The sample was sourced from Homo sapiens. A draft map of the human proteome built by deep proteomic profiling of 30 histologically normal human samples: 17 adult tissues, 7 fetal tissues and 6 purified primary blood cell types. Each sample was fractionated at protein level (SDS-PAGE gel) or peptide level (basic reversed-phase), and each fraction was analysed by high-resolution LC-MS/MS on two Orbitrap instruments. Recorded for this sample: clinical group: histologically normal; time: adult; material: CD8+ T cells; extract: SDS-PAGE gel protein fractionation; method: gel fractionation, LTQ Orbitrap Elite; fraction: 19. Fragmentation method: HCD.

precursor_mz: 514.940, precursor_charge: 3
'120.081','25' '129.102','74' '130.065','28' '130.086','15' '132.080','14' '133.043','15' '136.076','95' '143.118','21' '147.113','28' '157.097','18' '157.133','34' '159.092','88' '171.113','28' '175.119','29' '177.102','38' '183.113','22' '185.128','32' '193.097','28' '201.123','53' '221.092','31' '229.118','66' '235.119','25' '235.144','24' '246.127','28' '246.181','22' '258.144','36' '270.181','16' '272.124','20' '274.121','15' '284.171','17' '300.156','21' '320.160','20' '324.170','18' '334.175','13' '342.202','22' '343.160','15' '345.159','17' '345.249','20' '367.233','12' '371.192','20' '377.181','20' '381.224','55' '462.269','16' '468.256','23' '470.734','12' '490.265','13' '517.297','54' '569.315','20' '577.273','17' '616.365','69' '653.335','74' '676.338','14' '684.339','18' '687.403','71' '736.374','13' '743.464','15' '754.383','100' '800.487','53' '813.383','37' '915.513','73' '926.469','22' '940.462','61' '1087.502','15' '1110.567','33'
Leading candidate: IGYVGLWTGQSPHK, probability 99%
Mods: none | Theoretical neutral mass: 1541.7991 Da | Cleavages seen: 11 of 13 | Protein match: N-acylethanolamine-hydrolyzing acid amidase (NAAA, Q02083) | Protein's organism: Homo sapiens | Order not fixed by the main ion series: I1-G2, G9-Q10
Marked peaks:
| m/z | ion |
|---|---|
| 754.383 | y7 |
| 136.076 | imm(Y) |
| 159.092 | imm(W) |
| 129.102 | y1-H2O |
| 653.335 | y6 |
| 940.462 | y8 |
| 381.224 | y3 |
| 1110.567 | y10 |
| 147.113 | y1 |
| 171.113 | b2 |
| 468.256 | y4 |
| 143.118 | a2 |
| 377.181 | int GYVG |
| 320.160 | int GYV |
| 284.171 | y2 |
| 462.269 | a5 |
| 270.181 | int VGL |
| 130.086 | y1-NH3 |
| 736.374 | y7-H2O |
| 490.265 | b5 |
| 334.175 | b3 |
| 470.734 | y8 2+ |